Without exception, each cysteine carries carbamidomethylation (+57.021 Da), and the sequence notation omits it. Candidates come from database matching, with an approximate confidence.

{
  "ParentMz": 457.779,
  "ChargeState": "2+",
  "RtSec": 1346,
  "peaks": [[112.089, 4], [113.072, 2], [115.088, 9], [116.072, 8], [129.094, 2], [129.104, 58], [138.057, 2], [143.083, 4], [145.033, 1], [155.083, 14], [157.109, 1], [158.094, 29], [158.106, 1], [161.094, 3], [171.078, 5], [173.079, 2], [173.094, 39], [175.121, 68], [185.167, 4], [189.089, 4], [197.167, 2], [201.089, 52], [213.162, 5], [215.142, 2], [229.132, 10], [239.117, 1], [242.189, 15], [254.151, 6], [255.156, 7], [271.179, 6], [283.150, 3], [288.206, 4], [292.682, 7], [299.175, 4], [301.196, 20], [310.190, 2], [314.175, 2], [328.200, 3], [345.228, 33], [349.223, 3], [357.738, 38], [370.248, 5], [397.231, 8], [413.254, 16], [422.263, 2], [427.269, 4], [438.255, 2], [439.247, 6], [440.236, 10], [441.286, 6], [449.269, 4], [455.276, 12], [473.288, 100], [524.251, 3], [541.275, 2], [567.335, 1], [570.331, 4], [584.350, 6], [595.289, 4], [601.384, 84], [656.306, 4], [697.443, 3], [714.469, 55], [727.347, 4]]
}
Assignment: AEIKQGIR (0.99)
Mods: none | Theoretical neutral mass: 913.5345 Da | Share of listed intensity explained: 74% | Backbone bonds with an ion: 7 of 7 | Taxon: Homo sapiens
Fragment annotation: immonium R-17 (112.089), y1-18 (157.109), y1-17 (158.094), a2 (173.094), y1 (175.121), b2 (201.089), int(IK) (242.189), y2-17 (271.179), y2 (288.206), y5-17^2 (292.682), int(QGI) (299.175), y5^2 (301.196), b3 (314.175), y3-17 (328.200), y3 (345.228), y6-17^2 (349.223), y6^2 (357.738), int(IKQ) (370.248), y7-18^2 (413.254), y7^2 (422.263), int(IKQG) (427.269), prec-17^2 (449.269), y4-18 (455.276), y4 (473.288), b5 (570.331), y5 (601.384), y6-17 (697.443), y6 (714.469)

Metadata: This one is from Homo sapiens. The protease here was trypsin. Peptide fragmentation: HCD.